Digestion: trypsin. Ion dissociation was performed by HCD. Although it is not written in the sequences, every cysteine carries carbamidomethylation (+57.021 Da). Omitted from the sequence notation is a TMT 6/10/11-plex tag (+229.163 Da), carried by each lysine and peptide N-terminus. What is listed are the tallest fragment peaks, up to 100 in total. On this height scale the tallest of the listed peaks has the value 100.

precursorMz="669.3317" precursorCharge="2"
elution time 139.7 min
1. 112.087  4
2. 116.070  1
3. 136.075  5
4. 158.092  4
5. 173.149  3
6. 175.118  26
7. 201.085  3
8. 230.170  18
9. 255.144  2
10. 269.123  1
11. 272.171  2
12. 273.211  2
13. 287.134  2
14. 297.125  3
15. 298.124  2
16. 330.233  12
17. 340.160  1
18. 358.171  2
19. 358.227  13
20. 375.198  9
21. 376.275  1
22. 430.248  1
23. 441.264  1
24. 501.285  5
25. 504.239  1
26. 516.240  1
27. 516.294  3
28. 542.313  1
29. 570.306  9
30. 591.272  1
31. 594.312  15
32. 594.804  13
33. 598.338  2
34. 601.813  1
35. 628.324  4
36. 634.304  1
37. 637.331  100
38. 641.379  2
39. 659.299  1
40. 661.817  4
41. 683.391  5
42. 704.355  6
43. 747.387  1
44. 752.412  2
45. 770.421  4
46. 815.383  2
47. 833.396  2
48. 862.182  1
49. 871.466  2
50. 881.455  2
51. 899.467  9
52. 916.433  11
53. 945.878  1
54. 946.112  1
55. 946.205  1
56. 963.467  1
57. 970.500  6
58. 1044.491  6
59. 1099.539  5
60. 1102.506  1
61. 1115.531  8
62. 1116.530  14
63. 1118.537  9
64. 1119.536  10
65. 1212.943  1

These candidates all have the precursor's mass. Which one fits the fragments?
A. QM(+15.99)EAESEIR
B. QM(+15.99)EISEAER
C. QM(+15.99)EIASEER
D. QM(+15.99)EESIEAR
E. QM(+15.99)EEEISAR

The answer is B.

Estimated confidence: 0.99
Fragment annotation: 175.118 = y1 +R, 375.198 = y3 +AE, 504.239 = y4 +E, 591.272 = y5 +S, 704.355 = y6 +I, 833.396 = y7 +E, 358.227 = b1 +Q, 634.304 = b3 +M(+15.99)E, 747.387 = b4 +I, 963.467 = b6 +SE, 158.092 = y1-NH3, 287.134 = y2-NH3, 358.171 = y3-NH3, 815.383 = y7-H2O, 916.433 = y8-CH4SO, 441.264 = b2-CH4SO, 570.306 = b3-CH4SO, 683.391 = b4-CH4SO, 770.421 = b5-CH4SO, 899.467 = b6-CH4SO, 970.500 = b7-CH4SO, 1099.539 = b8-CH4SO, 330.233 = a1, 637.331 = p-CH4SO^2, 112.087 = imm(R-NH3), 230.170 = intact tag